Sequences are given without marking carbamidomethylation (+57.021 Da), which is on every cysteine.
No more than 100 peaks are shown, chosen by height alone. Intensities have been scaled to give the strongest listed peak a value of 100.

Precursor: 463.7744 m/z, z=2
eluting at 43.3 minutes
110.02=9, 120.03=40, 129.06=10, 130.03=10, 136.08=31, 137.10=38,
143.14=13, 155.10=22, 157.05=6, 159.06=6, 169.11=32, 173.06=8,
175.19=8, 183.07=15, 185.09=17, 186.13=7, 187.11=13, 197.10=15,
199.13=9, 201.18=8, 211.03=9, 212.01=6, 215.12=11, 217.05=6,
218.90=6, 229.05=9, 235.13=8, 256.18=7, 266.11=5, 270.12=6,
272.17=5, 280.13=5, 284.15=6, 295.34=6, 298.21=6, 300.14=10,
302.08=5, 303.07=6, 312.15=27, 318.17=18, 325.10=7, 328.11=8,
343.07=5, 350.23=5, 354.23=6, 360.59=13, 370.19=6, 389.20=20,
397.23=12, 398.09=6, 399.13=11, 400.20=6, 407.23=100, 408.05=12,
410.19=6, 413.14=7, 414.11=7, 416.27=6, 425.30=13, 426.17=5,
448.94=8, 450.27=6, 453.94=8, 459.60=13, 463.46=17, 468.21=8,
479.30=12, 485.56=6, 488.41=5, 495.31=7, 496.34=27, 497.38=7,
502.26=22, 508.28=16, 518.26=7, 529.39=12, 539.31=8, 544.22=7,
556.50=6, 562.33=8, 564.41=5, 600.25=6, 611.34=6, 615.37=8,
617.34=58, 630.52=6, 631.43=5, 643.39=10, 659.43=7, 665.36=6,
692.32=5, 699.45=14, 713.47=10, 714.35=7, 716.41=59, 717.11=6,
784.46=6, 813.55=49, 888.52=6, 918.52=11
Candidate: LPVDIAYK[+8.0142] (prob. 99%)
Modified residues: a heavy SILAC label on K8
Chemical formula: C38[13C]6H71N7[15N]2O12
Calculated mass: 925.5364 Da
Cleavages seen: 7 of 7
Observed mass: 925.534 Da
Fragment annotation: y1 (155.10), y2 (318.17), y3 (389.20), y4 (502.26), y5 (617.34), y6 (716.41), y7 (813.55), b2 (211.03), b4 (425.30), y1-18 (137.10), y2-18 (300.14), y5-17 (600.25), a2 (183.07), a4 (397.23), y7^2 or b4-18 (407.23), imm Y (136.08), b4+i (426.17)

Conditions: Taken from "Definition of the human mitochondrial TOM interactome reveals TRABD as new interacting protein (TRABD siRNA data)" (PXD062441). The sample is from Homo sapiens. The proteins had been digested by trypsin. The instrument was Orbitrap Ascend, and the fragmentation method was HCD. Expect fragment mass errors of up to 0.5 m/z.